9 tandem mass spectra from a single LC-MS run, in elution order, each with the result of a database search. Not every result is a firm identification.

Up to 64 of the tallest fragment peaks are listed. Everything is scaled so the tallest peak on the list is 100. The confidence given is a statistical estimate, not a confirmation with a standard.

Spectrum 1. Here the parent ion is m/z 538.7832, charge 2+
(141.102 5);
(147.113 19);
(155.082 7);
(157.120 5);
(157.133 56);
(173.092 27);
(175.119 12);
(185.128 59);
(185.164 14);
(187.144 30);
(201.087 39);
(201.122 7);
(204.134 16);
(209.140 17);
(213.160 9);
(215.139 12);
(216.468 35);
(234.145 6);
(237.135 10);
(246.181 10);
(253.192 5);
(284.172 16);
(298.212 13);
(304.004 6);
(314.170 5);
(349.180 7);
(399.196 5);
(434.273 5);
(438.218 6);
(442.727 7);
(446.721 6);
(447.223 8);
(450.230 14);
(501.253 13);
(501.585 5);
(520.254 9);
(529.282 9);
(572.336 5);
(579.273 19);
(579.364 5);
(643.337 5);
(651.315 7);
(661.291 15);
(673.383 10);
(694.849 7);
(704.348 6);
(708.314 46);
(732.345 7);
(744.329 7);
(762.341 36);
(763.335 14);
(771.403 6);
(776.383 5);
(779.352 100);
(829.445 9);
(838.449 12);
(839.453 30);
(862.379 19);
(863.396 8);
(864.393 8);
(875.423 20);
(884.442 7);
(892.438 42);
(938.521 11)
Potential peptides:
1. ALIAEETSSR - secure
Source protein: TBC1 domain family member 8 (TBC1D8, F1N7K9); Position in protein: 135-144
Fragment assignments: 157.133 (a_2), 173.092 (internal AE-CO), 175.119 (y_1), 185.128 (b_2), 201.087 (internal AE), 298.212 (b_3), 314.170 (internal IAE), 349.180 (y_3), 446.721 (y_8++), 450.230 (y_4), 579.273 (y_5), 708.314 (y_6), 779.352 (y_7), 884.442 (b_9-H2O), 892.438 (y_8)

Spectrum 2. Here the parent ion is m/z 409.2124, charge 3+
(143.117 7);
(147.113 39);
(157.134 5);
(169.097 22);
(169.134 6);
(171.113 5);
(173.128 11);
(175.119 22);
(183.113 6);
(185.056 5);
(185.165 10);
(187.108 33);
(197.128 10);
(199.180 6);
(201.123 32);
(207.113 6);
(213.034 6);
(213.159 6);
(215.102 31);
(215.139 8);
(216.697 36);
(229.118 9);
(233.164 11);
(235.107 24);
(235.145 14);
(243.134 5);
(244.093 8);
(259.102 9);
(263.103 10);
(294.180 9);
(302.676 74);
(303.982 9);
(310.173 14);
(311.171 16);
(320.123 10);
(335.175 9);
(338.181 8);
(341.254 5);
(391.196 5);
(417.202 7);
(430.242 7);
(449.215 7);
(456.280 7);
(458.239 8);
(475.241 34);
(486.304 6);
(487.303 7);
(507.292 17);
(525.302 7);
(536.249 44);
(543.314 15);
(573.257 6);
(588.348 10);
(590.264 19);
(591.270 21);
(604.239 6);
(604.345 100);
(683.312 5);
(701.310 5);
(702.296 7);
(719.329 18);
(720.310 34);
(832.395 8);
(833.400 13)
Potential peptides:
1. KVLDSFSNGMK - probable
Source protein: Hemoglobin subunit beta (HBB, P02070); Position in protein: 65-75
Fragment assignments: 147.113 (y_1), 335.175 (y_3), 341.254 (b_3), 449.215 (y_4), 456.280 (b_4), 525.302 (b_5-H2O), 536.249 (y_5), 543.314 (b_5), 683.312 (y_6)

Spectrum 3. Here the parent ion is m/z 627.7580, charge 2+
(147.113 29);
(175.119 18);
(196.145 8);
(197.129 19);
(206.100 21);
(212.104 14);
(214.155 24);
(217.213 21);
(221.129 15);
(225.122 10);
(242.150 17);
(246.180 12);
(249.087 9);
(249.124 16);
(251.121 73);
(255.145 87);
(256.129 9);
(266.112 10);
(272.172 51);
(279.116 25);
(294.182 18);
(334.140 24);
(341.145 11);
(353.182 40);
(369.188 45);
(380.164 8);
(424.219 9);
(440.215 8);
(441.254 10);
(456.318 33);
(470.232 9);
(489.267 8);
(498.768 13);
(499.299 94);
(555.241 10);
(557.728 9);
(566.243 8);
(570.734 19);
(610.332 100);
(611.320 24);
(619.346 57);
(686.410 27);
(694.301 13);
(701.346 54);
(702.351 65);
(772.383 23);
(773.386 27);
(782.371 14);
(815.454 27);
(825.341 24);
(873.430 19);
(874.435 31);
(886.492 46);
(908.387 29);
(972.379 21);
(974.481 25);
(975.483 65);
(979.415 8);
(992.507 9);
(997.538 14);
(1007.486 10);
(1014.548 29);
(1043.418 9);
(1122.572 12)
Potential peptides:
1. NPAM(ox)MQEMMR - probable
Fragment assignments: 175.119 (y_1), 212.104 (b_2), 255.145 (a_3), 266.112 (b_3-NH3), 566.243 (y_4), 570.734 (y_9++), 694.301 (y_5), 825.341 (y_6), 972.379 (y_7), 979.415 (y_8-CH4SO), 1043.418 (y_8)
Probable co-eluting peptide: MFTTAPDQVDK/2 at m/z 626.80, with 147.113 (y_1), 279.116 (b_2), 380.164 (b_3), 489.267 (y_4), 701.346 (y_6), 772.383 (y_7), 873.430 (y_8), 974.481 (y_9)

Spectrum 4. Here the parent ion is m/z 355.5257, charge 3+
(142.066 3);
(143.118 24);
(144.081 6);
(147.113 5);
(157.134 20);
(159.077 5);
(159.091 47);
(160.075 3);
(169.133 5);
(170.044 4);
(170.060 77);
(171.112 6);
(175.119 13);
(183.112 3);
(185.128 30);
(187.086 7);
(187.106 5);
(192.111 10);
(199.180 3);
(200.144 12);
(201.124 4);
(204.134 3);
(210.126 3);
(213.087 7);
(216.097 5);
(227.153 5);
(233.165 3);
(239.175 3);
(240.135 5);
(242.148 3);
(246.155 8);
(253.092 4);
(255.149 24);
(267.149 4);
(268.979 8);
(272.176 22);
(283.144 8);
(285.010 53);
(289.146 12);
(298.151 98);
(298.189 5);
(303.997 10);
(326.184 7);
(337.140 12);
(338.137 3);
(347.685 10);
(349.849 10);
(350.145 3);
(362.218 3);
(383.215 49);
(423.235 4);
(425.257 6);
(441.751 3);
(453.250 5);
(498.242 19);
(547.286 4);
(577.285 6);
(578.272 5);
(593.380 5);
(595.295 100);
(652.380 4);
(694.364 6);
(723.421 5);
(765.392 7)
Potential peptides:
1. WLAVPDHAR - secure
Source protein: Enoyl-CoA delta isomerase 1, mitochondrial (DCI, Q2NL38); Position in protein: 244-252
Fragment assignments: 143.118 (internal AV-CO), 157.134 (internal LA-CO), 159.091 (Imm-W), 171.112 (internal AV), 175.119 (y_1), 185.128 (internal LA), 192.111 (y_3++), 213.087 (internal PD), 246.155 (y_2), 253.092 (internal DH), 272.176 (a_2), 289.146 (y_5-H2O++), 298.151 (y_5++), 347.685 (y_6++), 349.849 (precursor-NH3+++), 350.145 (internal PDH), 383.215 (y_3), 498.242 (y_4), 577.285 (y_5-H2O), 578.272 (y_5-NH3), 595.295 (y_5), 694.364 (y_6)

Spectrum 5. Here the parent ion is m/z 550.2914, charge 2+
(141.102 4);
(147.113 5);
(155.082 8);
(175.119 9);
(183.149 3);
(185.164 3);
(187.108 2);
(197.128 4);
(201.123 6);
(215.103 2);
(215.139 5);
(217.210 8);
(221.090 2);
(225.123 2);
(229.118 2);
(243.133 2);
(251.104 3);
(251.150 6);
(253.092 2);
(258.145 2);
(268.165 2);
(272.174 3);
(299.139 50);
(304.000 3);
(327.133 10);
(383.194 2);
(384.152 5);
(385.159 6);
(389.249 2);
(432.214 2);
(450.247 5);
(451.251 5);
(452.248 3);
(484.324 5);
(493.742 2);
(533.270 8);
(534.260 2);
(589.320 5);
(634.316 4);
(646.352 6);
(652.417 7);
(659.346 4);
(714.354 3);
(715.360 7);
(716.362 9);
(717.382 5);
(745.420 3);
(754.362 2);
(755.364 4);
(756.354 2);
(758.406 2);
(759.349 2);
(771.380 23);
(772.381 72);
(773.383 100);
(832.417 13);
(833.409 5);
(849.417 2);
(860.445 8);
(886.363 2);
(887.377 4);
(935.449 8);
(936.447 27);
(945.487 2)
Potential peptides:
1. GPIDAITGEAR - probable
Fragment assignments: 155.082 (b_2), 175.119 (y_1), 268.165 (b_3), 383.194 (b_4), 432.214 (y_4), 533.270 (y_5), 646.352 (y_6), 717.382 (y_7), 832.417 (y_8), 945.487 (y_9)

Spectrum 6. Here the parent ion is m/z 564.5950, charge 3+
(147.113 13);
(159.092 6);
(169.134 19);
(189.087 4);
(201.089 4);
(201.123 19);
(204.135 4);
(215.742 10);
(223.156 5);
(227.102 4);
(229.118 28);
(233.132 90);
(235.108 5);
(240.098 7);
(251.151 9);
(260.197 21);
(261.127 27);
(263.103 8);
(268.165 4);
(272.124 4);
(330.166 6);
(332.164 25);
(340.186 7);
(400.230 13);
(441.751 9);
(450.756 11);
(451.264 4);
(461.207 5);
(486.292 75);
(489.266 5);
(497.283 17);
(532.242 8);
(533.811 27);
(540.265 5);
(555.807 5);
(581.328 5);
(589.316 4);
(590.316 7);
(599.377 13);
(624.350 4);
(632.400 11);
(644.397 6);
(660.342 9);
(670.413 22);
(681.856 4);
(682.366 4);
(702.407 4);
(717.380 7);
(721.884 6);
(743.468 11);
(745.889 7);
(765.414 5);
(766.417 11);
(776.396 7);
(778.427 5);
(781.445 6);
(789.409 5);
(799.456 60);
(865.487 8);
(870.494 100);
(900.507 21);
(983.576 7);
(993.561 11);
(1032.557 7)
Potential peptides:
1. SEDFHNSVWTGLDGK - probable
Source protein: Elongation factor-like GTPase 1 (EFL1, A0AAA9TE99); Position in protein: 841-855
Fragment assignments: 147.113 (y_1), 159.092 (Imm-W), 189.087 (a_2), 204.135 (y_2), 489.266 (y_5), 590.316 (y_6), 776.396 (y_7)
Probable co-eluting peptide: VETPLEEAIK/2 at m/z 564.81, with 229.118 (b_2), 260.197 (y_2), 330.166 (b_3), 702.407 (y_6), 799.456 (y_7), 900.507 (y_8)

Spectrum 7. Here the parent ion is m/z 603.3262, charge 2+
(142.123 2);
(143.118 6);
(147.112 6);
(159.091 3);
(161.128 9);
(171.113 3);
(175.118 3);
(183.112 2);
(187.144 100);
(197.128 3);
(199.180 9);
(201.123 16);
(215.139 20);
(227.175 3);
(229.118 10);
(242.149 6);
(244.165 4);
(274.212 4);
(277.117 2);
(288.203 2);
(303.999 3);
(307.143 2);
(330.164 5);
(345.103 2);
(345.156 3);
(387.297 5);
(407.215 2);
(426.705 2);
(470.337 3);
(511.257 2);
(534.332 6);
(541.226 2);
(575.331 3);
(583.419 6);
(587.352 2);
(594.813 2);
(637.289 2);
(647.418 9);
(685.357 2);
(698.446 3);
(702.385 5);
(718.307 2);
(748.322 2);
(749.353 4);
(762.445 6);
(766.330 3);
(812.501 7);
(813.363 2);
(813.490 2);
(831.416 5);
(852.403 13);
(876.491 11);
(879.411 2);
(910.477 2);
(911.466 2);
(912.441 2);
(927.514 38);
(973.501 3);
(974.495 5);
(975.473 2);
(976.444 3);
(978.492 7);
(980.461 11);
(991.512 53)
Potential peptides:
1. TIDDIMELKK - favoured
Fragment assignments: 147.112 (y_1), 187.144 (a_2), 197.128 (b_2-H2O), 201.123 (internal ID-CO), 215.139 (b_2), 229.118 (internal ID), 330.164 (b_3), 594.813 (precursor-NH3++), 876.491 (y_7), 973.501 (y_8-H2O), 974.495 (y_8-NH3), 991.512 (y_8)

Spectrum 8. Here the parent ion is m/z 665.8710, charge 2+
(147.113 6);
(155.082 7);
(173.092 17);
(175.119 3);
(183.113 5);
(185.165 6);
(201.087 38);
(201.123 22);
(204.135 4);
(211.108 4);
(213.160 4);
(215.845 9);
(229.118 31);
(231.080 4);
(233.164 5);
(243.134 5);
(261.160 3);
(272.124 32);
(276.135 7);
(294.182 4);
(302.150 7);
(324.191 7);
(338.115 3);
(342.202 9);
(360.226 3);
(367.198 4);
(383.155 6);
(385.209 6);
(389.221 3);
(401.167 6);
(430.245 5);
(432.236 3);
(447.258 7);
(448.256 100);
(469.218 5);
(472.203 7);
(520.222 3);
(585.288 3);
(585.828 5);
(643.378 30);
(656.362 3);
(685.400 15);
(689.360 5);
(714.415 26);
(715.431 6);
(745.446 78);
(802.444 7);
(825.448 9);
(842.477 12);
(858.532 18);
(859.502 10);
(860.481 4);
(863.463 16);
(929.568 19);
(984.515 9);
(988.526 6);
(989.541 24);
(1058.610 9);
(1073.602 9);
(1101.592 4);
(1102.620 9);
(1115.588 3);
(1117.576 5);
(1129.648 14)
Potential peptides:
1. EVIFQAPVSGVGK - secure
Source protein: Synemin (SYNM, E1BIS6); Position in protein: 1287-1299
Fragment assignments: 147.113 (y_1), 201.123 (a_2), 204.135 (y_2), 211.108 (b_2-H2O), 229.118 (b_2), 324.191 (b_3-H2O), 342.202 (b_3), 360.226 (y_4), 389.221 (internal IFQ), 447.258 (y_5), 643.378 (y_7), 714.415 (y_8), 825.448 (y_9-NH3), 842.477 (y_9), 989.541 (y_10), 1102.620 (y_11)

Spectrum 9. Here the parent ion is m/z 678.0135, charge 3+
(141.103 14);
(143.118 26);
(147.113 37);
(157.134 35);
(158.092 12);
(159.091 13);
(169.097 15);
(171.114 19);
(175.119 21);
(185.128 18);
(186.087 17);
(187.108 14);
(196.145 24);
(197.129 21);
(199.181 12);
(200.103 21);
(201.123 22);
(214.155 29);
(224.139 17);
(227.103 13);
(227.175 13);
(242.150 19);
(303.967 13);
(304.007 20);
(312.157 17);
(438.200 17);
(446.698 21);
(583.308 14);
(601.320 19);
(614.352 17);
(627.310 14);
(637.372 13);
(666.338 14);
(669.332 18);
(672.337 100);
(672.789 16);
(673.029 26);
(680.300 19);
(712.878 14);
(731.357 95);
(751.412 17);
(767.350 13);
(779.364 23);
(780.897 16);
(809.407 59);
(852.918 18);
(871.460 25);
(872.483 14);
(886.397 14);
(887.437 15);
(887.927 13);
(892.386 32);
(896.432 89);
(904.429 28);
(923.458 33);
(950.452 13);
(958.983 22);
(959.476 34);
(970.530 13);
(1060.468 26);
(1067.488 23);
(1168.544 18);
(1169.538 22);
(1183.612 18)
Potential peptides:
1. QNVPVVNITYDSTPEEVK - probable
Source protein: Epidermal growth factor receptor kinase substrate 8 (EPS8, A0A3Q1M2P8); Position in protein: 753-770
Fragment assignments: 147.113 (y_1), 583.308 (y_5-H2O), 601.320 (y_5), 637.372 (b_6), 672.337 (precursor-NH3+++), 751.412 (b_7), 904.429 (y_8), 1067.488 (y_9), 1168.544 (y_10), 1169.538 (y_10 isotope)

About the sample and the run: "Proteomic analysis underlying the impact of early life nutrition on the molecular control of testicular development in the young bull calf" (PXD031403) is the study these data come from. Sample origin: Bos taurus. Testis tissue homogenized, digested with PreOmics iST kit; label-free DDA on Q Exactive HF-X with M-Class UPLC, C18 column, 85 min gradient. Conditions of this sample: material: testes parenchyma. The protease used was trypsin. Precursor fragmentation: HCD.